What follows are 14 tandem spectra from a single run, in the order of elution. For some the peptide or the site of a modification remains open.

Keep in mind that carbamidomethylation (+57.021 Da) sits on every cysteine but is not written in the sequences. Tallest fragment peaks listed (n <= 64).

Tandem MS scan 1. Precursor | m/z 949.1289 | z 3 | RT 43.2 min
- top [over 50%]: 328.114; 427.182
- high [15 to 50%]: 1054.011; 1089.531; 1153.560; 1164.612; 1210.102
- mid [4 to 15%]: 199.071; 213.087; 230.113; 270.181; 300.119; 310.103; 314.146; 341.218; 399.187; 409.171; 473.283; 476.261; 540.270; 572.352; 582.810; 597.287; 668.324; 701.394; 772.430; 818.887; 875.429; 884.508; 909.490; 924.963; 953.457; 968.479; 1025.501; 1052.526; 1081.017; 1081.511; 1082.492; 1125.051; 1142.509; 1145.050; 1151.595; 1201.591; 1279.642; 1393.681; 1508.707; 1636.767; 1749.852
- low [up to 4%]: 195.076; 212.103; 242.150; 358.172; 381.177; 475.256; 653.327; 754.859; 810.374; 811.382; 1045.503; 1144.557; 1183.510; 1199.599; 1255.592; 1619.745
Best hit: (+26)-DGEVIGAAGNSVIQDNDPSAHAEVNAIR, 85%
Backbone bonds with an ion: 21 of 27; Stretches of unproven order: D1-G2, P18-A20, N25-R28
Fragment annotation: b3 at 328.114, b4 at 427.182, y23^2 at 1153.560, y11 at 1164.612, y24^2 at 1210.102, y20^2 at 1054.011, y21^2 at 1089.531, b6 at 597.287, y16^2 at 875.429, a4 at 399.187, y23-NH3^2 at 1145.050, y15 at 1636.767, a3 at 300.119, b5 at 540.270, b2 at 199.071, y8 at 909.490, y14 at 1508.707, y7 at 772.430, y13 at 1393.681, b7 at 668.324, y22^2 at 1125.051, y16 at 1749.852, VIQ internal at 341.218, VIG internal at 270.181, y18^2 at 968.479, y11^2 at 582.810, y21-NH3^2 13C at 1081.511, b4-H2O at 409.171, y15^2 at 818.887, y4 at 473.283, y6 at 701.394, y24-NH3^2 at 1201.591, y5 at 572.352, y17^2 at 924.963, y19^2 at 1025.501, AAGN internal at 314.146, DP internal at 213.087, y12 at 1279.642, b3-H2O at 310.103, y21-NH3^2 at 1081.017, y14^2 at 754.859, IQ internal at 242.150, y23-H2O^2 at 1144.557, y15-NH3^2 at 810.374, y20-NH3^2 at 1045.503, y15-NH3 at 1619.745, GNSV internal at 358.172

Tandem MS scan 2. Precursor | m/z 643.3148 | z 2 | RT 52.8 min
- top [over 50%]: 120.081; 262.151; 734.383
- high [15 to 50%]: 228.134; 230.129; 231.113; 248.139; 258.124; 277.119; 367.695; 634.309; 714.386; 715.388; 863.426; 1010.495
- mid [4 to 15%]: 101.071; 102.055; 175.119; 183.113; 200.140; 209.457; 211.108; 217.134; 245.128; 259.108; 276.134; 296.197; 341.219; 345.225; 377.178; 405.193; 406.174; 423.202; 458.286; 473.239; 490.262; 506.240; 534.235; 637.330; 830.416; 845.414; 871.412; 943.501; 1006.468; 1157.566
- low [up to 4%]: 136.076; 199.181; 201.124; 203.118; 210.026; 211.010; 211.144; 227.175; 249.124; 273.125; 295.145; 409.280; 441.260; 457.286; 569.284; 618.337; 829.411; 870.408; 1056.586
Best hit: QFFEPFIN(deam)SR, 99%
Elemental formula: C61H84N14O17; Backbone bonds with an ion: 9 of 9; Stretches of unproven order: none
Fragment annotation: y6 at 734.383, imm. F at 120.081, y2 at 262.151, y8 at 1010.495, a2 at 248.139, p-H2O^2 at 634.309, b2-H2O at 258.124, y7 at 863.426, FE internal at 277.119, y6^2 at 367.695, b2 at 276.134, b4-H2O at 534.235, y3 at 377.178, b3-NH3 at 406.174, b3 at 423.202, y5 at 637.330, y4 at 490.262, y1 at 175.119, b8-H2O at 1006.468, a1 at 101.071, y7-H2O at 845.414, b3-H2O at 405.193, y4-NH3 at 473.239, PF-CO internal at 217.134, PF internal at 245.128, y9 at 1157.566, b2-NH3 at 259.108, imm. E at 102.055, FE-CO internal at 249.124, FF internal at 295.145

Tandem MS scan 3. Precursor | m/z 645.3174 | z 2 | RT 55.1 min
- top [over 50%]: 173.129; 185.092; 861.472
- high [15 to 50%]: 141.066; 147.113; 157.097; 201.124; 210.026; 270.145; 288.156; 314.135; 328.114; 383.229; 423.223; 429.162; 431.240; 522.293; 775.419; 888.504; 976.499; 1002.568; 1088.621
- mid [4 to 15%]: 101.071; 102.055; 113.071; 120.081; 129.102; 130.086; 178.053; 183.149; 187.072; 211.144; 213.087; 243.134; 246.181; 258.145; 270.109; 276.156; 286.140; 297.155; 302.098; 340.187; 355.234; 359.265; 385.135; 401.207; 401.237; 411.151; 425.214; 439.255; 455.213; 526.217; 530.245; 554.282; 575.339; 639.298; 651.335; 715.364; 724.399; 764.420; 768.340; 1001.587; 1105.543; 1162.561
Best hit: (+26)-TGEDPLEVFEK, 85%
Backbone bonds with an ion: 10 of 10; Stretches of unproven order: none
Fragment annotation: y7 at 861.472, b2 at 185.092, b4 at 429.162, y8 at 976.499, b3 at 314.135, y3 at 423.223, y1 at 147.113, a2 at 157.097, y4 at 522.293, y7^2 at 431.240, PLE internal at 340.187, DP internal at 213.087, y5 at 651.335, PL-CO internal at 183.149, GED internal at 302.098, PL internal at 211.144, a3 at 286.140, PLEV internal at 439.255, y1-H2O at 129.102, y6 at 764.420, y1-NH3 at 130.086, y2 at 276.156, y9 at 1105.543, GE internal at 187.072, imm. F at 120.081, b4-H2O at 411.151, y2-H2O at 258.145, LE internal at 243.134, imm. E at 102.055, PLEVFE internal at 715.364, b7 at 768.340, EDPL internal at 455.213, y10 at 1162.561, b5 at 526.217, b6 at 639.298

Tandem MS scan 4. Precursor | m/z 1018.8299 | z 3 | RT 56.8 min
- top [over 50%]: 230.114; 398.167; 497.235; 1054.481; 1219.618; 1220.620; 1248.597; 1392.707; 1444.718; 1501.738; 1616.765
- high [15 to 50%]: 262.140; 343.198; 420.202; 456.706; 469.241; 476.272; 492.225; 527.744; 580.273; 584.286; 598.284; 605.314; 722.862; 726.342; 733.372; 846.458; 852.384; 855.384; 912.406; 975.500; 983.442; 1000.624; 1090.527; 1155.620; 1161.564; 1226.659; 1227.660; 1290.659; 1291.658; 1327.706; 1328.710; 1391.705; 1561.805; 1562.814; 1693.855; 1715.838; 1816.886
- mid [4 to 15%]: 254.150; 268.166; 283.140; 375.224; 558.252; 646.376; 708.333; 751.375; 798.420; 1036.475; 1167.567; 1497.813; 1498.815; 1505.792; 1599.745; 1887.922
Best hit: (+26)-AANDVTQEGAAIATVDGPVSADELQETLDK, 65%
Fragment annotation: b4 at 398.167, y15 at 1616.765, y11 at 1248.597, y14 at 1501.738, b5 at 497.235, b11 at 1054.481, y13 at 1444.718, TQ internal at 230.114, b10 at 983.442, b8 at 855.384, y10 at 1161.564, y9 at 1090.527, b9 at 912.406, y13^2 at 722.862, b6-H2O at 580.273, y16 at 1715.838, b6 at 598.284, y8 at 975.500, y4 at 476.272, a5 at 469.241, y5 at 605.314, y6 at 733.372, y2 at 262.140, b7 at 726.342, y17 at 1816.886, y7 at 846.458, b11-H2O at 1036.475, y18 at 1887.922, b12 at 1167.567, b3 at 283.140, y15-NH3 at 1599.745, y14^2 at 751.375, y3 at 375.224, GPV internal at 254.150, b7-H2O at 708.333

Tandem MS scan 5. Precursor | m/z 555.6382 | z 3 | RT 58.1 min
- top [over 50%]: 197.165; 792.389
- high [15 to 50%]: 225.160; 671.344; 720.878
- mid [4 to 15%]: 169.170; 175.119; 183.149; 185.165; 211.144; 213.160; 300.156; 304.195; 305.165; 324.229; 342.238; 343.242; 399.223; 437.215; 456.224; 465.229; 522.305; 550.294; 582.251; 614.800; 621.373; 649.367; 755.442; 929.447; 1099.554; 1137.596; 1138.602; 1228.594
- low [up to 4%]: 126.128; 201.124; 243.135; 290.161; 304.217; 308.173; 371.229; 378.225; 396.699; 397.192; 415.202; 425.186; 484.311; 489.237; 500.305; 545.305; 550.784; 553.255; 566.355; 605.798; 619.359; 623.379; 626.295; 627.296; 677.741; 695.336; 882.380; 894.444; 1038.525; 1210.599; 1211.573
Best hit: (+26)-VVVIEGLHPLYDER, 85%
Backbone bonds with an ion: 10 of 13; Stretches of unproven order: V1-V2, Y11-E13
Fragment annotation: a2 at 197.165, y6 at 792.389, b2 at 225.160, y12^2 at 720.878, y11^2 at 671.344, y7 at 929.447, VI-CO internal at 185.165, b3 at 324.229, y7^2 at 465.229, y10 at 1228.594, PL internal at 211.144, y1 at 175.119, VIEG internal at 399.223, IEG internal at 300.156, y10^2 at 614.800, VI internal at 213.160, y9 at 1099.554, y4 at 582.251, PL-CO internal at 183.149, y7-H2O^2 at 456.224, EGLH internal at 437.215, y5 at 695.336, y10-H2O^2 at 605.798, b6 at 623.379, PLYD internal at 489.237, y6^2 at 396.699, GLH internal at 308.173, y10-NH3 at 1211.573, IE internal at 243.135, b5 at 566.355

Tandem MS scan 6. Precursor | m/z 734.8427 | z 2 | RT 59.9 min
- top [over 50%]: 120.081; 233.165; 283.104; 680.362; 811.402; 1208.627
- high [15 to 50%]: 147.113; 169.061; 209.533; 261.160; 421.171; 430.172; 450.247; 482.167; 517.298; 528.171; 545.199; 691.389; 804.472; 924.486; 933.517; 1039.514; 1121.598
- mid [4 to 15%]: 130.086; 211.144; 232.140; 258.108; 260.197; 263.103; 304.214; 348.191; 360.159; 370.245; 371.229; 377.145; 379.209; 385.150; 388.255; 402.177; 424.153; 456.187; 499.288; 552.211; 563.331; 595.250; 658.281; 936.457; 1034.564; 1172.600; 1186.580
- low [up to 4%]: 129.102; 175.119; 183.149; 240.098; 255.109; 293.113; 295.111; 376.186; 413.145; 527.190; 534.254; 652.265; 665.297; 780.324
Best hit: AN(-nh3)NFDLMYEQIK, 70%
Fragment annotation: b3 at 283.104, imm. F at 120.081, y6 at 811.402, y5 at 680.362, b5 at 545.199, b2 at 169.061, y8 at 1039.514, y7 at 924.486, b4 at 430.172, y4 at 517.298, b5-NH3 at 528.171, YEQ internal at 421.171, y1 at 147.113, a4 at 402.177, y3 at 388.255, b6 at 658.281, y2 at 260.197, MYEQ internal at 552.211, EQ internal at 258.108, y1-NH3 at 130.086, y9 at 1186.580, FD internal at 263.103, y4-H2O at 499.288, y3-H2O at 370.245, y3-NH3 at 371.229, MYE internal at 424.153, DLM internal at 360.159, NFD internal at 377.145, YE internal at 293.113, y1-H2O at 129.102, a3 at 255.109, b5-H2O at 527.190, YEQI internal at 534.254, MY internal at 295.111, FDL internal at 376.186, EQ-H2O internal at 240.098, b4-NH3 at 413.145

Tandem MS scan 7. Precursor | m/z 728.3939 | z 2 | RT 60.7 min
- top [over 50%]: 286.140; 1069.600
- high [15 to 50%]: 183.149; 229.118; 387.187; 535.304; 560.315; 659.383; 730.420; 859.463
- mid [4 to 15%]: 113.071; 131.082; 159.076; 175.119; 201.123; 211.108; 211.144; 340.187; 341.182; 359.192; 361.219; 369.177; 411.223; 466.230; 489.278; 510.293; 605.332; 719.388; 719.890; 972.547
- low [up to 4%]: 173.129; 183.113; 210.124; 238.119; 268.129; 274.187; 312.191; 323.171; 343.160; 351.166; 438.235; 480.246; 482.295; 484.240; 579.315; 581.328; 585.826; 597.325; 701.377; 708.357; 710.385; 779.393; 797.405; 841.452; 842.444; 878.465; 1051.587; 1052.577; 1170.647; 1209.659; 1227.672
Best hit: (fo)-SLGTPIEAVAQSVR, 50%; S(fo)LGTPIEAVAQSVR, 40%
Too few site-determining ions to place the modification firmly.
Fragment annotation for the first candidate: y10 at 1069.600, b3 at 286.140, y8 at 859.463, y7 at 730.420, PI-CO internal at 183.149, y5 at 560.315, b2 at 229.118, y10^2 at 535.304, b4 at 387.187, y6 at 659.383, PIE internal at 340.187, PI internal at 211.144, y9 at 972.547, PIEA internal at 411.223, y12-H2O^2 at 605.332, b5-H2O at 466.230, a4 at 359.192, y3 at 361.219, y4 at 489.278, a2 at 201.123, GT internal at 159.076, y1 at 175.119, p-H2O^2 13C at 719.890, p-H2O^2 at 719.388, GT-CO internal at 131.082, b4-H2O at 369.177, b2-H2O at 211.108, PIEAV internal at 510.293, b6-H2O at 579.315, b7-H2O at 708.357, y2 at 274.187, b8-H2O at 779.393, y8-H2O at 841.452, y10-NH3 at 1052.577, y11^2 at 585.826, PIEAVA internal at 581.328, b5 at 484.240, b3-H2O at 268.129, y11 at 1170.647, y10-H2O at 1051.587, b9-H2O at 878.465, y12 at 1227.672, TPI internal at 312.191, b8 at 797.405, b6 at 597.325, y8-NH3 at 842.444, y12-H2O at 1209.659

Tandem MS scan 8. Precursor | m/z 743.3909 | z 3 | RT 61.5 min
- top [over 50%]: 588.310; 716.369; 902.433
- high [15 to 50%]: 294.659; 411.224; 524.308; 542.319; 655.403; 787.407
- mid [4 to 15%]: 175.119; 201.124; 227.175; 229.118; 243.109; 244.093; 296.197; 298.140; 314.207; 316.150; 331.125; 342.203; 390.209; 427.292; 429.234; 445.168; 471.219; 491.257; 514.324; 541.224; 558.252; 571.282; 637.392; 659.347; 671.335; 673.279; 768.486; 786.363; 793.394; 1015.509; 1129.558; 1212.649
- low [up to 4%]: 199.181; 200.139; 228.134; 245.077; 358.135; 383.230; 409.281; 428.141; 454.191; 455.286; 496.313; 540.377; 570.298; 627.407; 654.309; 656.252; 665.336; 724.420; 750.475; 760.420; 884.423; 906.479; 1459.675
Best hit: IDLSLLLSDQNLDAGAPTSQR isolated at M+1, 99%
Elemental formula: C94H159N27O35; Backbone bonds with an ion: 16 of 20; Stretches of unproven order: I1-D2, S8-Q10, S19-Q20
Fragment annotation: y5 at 588.310, y9 at 902.433, y7 at 716.369, y8 at 787.407, b4-H2O at 411.224, b5 at 542.319, y5^2 at 294.659, b6 at 655.403, b5-H2O at 524.308, b4 at 429.234, b2 at 229.118, y6 at 659.347, b6-H2O at 637.392, a2 at 201.124, y10 at 1015.509, a3 at 314.207, b3 at 342.203, DQ internal at 244.093, y4 at 491.257, y11 at 1129.558, y3 at 390.209, LSLL internal at 427.292, y1 at 175.119, SDQN internal at 445.168, b7 at 768.486, DLS-H2O internal at 298.140, a5 at 514.324, y5-NH3 at 571.282, DLS internal at 316.150, DQNL internal at 471.219, LL internal at 227.175, QN internal at 243.109, b11 at 1212.649, SDQ internal at 331.125, y9-H2O at 884.423, a6 at 627.407, NL internal at 228.134, LL-CO internal at 199.181, y5-H2O at 570.298, DQN internal at 358.135, b7-H2O at 750.475, y14 at 1459.675, NL-CO internal at 200.139

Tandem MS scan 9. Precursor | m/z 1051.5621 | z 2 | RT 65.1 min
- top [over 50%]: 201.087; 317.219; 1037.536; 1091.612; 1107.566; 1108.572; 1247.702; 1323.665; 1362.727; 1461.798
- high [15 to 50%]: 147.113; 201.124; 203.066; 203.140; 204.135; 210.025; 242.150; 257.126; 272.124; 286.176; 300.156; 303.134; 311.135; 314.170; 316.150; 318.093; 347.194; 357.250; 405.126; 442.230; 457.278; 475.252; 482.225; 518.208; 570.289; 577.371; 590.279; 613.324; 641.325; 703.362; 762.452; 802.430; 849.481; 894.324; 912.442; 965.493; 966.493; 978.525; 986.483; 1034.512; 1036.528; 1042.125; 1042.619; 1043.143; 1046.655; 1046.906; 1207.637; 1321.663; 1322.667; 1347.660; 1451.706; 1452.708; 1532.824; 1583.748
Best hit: AEIQQAVN(deam)GVLESGQFILGK, 99%
Elemental formula: C93H152N24O31; Backbone bonds with an ion: 16 of 19; Stretches of unproven order: A1-E2, G14-Q15, F16-I17
Fragment annotation: y13 at 1362.727, y10 at 1091.612, b2 at 201.087, y14 at 1461.798, y12 at 1247.702, b13-H2O 13C at 1323.665, b11-NH3 at 1107.566, y3 at 317.219, y15 at 1532.824, y9 at 978.525, y8 at 849.481, IQ internal at 242.150, b13-H2O at 1322.667, b6 at 641.325, y2 at 204.135, b3 at 314.170, b4 at 442.230, b5 at 570.289, VN(deam)G internal at 272.124, y7 at 762.452, y1 at 147.113, y5 at 577.371, QQ internal at 257.126, a3 at 286.176, b9 at 912.442

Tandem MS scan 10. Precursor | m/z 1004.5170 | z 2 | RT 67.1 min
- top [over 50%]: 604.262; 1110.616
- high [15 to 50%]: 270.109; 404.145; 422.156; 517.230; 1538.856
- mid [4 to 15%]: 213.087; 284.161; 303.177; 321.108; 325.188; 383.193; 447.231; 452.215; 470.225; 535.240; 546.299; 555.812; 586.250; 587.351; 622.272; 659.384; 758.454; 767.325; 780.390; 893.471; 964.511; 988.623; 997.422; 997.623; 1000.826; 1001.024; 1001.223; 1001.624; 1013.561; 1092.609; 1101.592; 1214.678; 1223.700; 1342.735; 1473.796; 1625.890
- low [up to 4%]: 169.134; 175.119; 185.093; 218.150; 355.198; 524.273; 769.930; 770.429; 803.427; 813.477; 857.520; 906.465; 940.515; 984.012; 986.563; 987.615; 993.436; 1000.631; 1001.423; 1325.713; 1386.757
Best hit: (fo)-YETLSYLPPLTDQQIAK, 90%
Elemental formula: C92H142N20O30; Backbone bonds with an ion: 10 of 16; Stretches of unproven order: Y1-E2, P9-L10, T11-D12, Q13-I15, A16-K17
Fragment annotation: y10 at 1110.616, b5-H2O at 604.262, b3-H2O at 404.145, b3 at 422.156, b4-H2O at 517.230, b4 at 535.240, b6-H2O at 767.325, b2 at 321.108, y11 at 1223.700, b5 at 622.272, y9 at 1013.561, y13 at 1473.796, y10-H2O at 1092.609, y10^2 at 555.812, y5 at 587.351, PPLTD internal at 524.273, y12 at 1386.757, y2 at 218.150, y7 at 803.427

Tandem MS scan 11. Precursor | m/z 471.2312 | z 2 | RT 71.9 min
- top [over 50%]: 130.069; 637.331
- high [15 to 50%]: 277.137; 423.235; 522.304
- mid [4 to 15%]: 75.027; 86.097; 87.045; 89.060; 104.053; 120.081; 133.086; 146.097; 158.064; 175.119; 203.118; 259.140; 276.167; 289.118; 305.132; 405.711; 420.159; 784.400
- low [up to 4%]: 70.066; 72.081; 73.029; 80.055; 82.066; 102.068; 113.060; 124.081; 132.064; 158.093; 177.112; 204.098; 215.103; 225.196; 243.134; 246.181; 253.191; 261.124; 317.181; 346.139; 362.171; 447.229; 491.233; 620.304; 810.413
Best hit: (+26)-MFDVFTR, 85%
Backbone bonds with an ion: 6 of 6; Stretches of unproven order: none
Fragment annotation: a1 at 130.069, y5 at 637.331, a2 at 277.137, y4 at 522.304, y3 at 423.235, b3 at 420.159, y1 at 175.119, b1 at 158.064, y6 at 784.400, b2 at 305.132, imm. F at 120.081, y2-NH3 at 259.140, imm. M at 104.053, y2 at 276.167, y1-NH3 at 158.093, FDV internal at 362.171, y5-NH3 at 620.304, imm. V at 72.081, DV internal at 215.103

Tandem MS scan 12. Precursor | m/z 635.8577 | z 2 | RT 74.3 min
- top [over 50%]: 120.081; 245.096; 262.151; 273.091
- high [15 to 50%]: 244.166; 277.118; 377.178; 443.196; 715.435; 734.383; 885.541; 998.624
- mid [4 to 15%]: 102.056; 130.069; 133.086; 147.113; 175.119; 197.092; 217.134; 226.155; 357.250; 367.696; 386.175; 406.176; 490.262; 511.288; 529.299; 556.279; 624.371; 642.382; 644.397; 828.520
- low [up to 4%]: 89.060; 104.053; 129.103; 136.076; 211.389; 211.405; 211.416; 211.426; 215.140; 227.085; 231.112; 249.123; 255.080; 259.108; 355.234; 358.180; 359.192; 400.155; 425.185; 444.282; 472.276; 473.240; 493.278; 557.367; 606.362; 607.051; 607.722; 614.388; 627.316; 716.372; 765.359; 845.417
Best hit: (+26)-DMLGLASSLLPK, 80%
Fragment annotation: a2 at 245.096, b2 at 273.091, y9 at 885.541, y2 at 244.166, b4 at 443.196, y7 at 715.435, y10 at 998.624, b3 at 386.175, y6 at 644.397, y3 at 357.250, b5 at 556.279, y8 at 828.520, y2-H2O at 226.155, y1 at 147.113, a3 at 358.180, b2-H2O at 255.080, b6 at 627.316, y1-H2O at 129.103, LASS internal at 359.192, y5 at 557.367, b4-H2O at 425.185, imm. M at 104.053, LGLA internal at 355.234

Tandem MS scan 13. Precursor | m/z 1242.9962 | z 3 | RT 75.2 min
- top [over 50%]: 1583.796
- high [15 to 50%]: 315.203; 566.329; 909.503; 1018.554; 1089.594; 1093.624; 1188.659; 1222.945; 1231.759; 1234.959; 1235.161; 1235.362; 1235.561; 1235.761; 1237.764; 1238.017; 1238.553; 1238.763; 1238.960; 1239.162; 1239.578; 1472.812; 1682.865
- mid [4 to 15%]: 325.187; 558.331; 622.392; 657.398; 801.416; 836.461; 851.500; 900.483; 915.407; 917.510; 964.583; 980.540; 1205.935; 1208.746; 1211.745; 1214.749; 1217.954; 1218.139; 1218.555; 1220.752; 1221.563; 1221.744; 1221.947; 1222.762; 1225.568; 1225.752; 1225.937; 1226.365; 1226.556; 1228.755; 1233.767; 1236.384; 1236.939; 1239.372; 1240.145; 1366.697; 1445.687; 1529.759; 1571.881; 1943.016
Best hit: AIPVQLQTLEPSSVVDSNEFVGNLVATNFVELAPK isolated at M+1, 90%
Elemental formula: C168H269N41O54; Backbone bonds with an ion: 11 of 34; Stretches of unproven order: A1-L6, Q7-T8, P11-F20, G22-L24, N28-L32, A33-K35
Fragment annotation: y10 at 1089.594, y14 at 1472.812, y11 at 1188.659, b10 at 1093.624, y3 at 315.203, y9 at 1018.554, PVQLQ internal at 566.329, b9 at 964.583, PVQ internal at 325.187, b8 at 851.500, y15 at 1571.881, y8-NH3 at 900.483, b6 at 622.392, y8 at 917.510

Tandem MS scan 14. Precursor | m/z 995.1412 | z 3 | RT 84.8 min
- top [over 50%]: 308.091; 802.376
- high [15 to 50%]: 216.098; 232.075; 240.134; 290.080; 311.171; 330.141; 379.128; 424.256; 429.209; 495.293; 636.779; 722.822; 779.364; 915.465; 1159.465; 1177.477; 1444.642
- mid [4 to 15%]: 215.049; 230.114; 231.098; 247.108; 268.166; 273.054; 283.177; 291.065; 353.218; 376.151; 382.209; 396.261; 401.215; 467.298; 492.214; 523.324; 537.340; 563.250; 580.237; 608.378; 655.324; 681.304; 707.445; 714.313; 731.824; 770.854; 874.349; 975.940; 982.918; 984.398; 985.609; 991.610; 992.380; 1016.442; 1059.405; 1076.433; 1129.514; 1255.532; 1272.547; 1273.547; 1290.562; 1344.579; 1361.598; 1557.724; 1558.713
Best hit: NTNVTDNDMATLATLYTEVLPAAALACE isolated at M+1, 99%
Elemental formula: C126H204N32O47S2; Backbone bonds with an ion: 14 of 27; Stretches of unproven order: N1-T2, T5-D8, M9-A10, T14-V19, P21-A23, C27-E28
Fragment annotation: y2 at 308.091, y8 at 802.376, PAAA internal at 311.171, b4 at 429.209, PAAAL internal at 424.256, b2 at 216.098, PAAALA internal at 495.293, AC internal at 232.075, PAA internal at 240.134, y9 at 915.465, y2-H2O at 290.080, y3 at 379.128, b3 at 330.141, b11-H2O at 1159.465, b14-H2O at 1444.642, b11 at 1177.477, b10 at 1076.433, b10-NH3 at 1059.405, y4 at 492.214, b13 at 1361.598, b12-NH3 at 1273.547, b8 at 874.349, b13-NH3 at 1344.579, LPAA internal at 353.218, b15-NH3 at 1558.713, b12-H2O at 1272.547, y5 at 563.250, b12 at 1290.562, a4 at 401.215, b15-H2O at 1557.724, TE internal at 231.098

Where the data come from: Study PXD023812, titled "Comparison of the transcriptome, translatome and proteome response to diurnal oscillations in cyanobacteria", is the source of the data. Organism of origin: Synechocystis sp. PCC 6803 substr. GT-I. Sample conditions: strain: PCC 6803 substrain GT-I; material: cells; medium: BG-11; setting: turbidostat photobioreactor, artificial day-night light regime, 7% CO2. Protease used: trypsin. How were the spectra acquired? On Q Exactive HF, using HCD.